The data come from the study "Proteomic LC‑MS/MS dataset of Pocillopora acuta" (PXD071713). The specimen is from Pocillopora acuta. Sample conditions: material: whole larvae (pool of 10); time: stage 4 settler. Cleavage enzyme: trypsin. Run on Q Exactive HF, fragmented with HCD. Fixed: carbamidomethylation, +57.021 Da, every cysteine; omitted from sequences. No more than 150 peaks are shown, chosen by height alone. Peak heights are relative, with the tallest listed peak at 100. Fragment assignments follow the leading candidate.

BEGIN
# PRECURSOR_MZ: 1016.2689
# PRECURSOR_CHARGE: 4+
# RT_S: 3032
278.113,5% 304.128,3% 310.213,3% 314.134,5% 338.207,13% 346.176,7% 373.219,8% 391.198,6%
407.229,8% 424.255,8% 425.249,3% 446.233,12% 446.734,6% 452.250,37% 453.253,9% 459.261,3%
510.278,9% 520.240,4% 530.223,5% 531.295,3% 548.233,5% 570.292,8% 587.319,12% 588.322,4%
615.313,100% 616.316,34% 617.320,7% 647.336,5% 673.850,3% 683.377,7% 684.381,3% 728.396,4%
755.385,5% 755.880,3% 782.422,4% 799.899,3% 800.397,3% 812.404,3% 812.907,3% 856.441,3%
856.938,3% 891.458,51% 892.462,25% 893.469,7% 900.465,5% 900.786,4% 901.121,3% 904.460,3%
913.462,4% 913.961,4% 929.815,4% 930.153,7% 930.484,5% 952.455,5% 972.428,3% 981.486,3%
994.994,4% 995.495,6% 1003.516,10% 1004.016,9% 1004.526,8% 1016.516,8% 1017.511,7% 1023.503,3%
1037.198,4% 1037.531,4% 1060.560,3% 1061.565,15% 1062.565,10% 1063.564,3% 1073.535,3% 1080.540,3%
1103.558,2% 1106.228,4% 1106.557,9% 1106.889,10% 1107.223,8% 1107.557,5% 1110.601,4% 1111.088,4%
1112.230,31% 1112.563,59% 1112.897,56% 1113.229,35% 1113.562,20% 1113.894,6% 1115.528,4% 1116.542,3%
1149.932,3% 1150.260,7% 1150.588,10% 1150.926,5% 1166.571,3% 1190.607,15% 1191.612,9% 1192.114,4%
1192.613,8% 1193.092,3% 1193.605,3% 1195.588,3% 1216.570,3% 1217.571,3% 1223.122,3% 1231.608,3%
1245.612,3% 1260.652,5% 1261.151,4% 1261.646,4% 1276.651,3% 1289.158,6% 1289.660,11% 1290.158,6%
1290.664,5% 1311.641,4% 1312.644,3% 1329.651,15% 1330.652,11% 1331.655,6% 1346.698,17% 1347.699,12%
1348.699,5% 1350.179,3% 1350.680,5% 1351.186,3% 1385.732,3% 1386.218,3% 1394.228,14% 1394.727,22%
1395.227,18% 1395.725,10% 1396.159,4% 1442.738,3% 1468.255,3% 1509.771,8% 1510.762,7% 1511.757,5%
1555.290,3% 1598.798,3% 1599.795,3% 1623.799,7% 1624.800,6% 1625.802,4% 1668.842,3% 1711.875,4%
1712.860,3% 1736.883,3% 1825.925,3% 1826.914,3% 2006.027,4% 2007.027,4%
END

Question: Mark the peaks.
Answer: int NY = 278.113, a3 = 310.213, int PES = 314.134, b3 = 338.207, y3 = 373.219, int LNY = 391.198, a4 = 424.255, y7²⁺ = 446.233, y7²⁺ isotope = 446.734, b4 = 452.250, b4 isotope = 453.253, y4 = 510.278, int PESSF = 548.233, a5 = 587.319, a5 isotope = 588.322, b5 = 615.313, b5 isotope = 616.316, b5 2nd isotope = 617.320, y5 = 647.336, y12²⁺ = 673.850, b6 = 728.396, y13²⁺ = 755.385, y13²⁺ isotope = 755.880, y14²⁺ = 812.404, y14²⁺ isotope = 812.907, y7 = 891.458, y7 isotope = 892.462, y7 2nd isotope = 893.469, y16²⁺ = 904.460, y25³⁺ = 929.815, y25³⁺ isotope = 930.153, y25³⁺ 2nd isotope = 930.484, y18-NH3²⁺ = 994.994, y18-NH3²⁺ isotope = 995.495, y18²⁺ = 1003.516, y18²⁺ isotope = 1004.016, y18²⁺ 2nd isotope = 1004.526, b9-H2O = 1023.503, y9 = 1061.565, y9 isotope = 1062.565, y9 2nd isotope = 1063.564, y30³⁺ = 1112.230, y30³⁺ isotope = 1112.563, y30³⁺ 2nd isotope = 1112.897, y30³⁺ 3rd isotope = 1113.229, y31³⁺ = 1149.932, y31³⁺ isotope = 1150.260, y31³⁺ 2nd isotope = 1150.588, y31³⁺ 3rd isotope = 1150.926, y10 = 1190.607, y10 isotope = 1191.612, y10 2nd isotope = 1192.613, y22²⁺ = 1260.652, y22²⁺ isotope = 1261.151, y22²⁺ 2nd isotope = 1261.646, y23²⁺ = 1289.158, y23²⁺ isotope = 1289.660, y23²⁺ 2nd isotope = 1290.158, y23²⁺ 3rd isotope = 1290.664, y12 = 1346.698, y12 isotope = 1347.699, y12 2nd isotope = 1348.699, b24-NH3²⁺ = 1350.179, b24-NH3²⁺ isotope = 1350.680, b24-NH3²⁺ 2nd isotope = 1351.186, y25²⁺ = 1394.228, y25²⁺ isotope = 1394.727, y25²⁺ 2nd isotope = 1395.227, y25²⁺ 3rd isotope = 1395.725, y13 = 1509.771, y13 isotope = 1510.762, y13 2nd isotope = 1511.757, y14 = 1623.799, y14 isotope = 1624.800, y14 2nd isotope = 1625.802, y15 = 1736.883, y18 = 2006.027, y18 isotope = 2007.027

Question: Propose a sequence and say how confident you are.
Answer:
  [Gln->pyro-Glu]-QLLNYIPESSFPIGHYTLPTALNYGVEGIPFHHTPR (99%)

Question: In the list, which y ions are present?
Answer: y3, y4, y5, y7, y9, y10, y12, y13, y14, y15, y16, y18, y22, y23, y25, y30 and y31.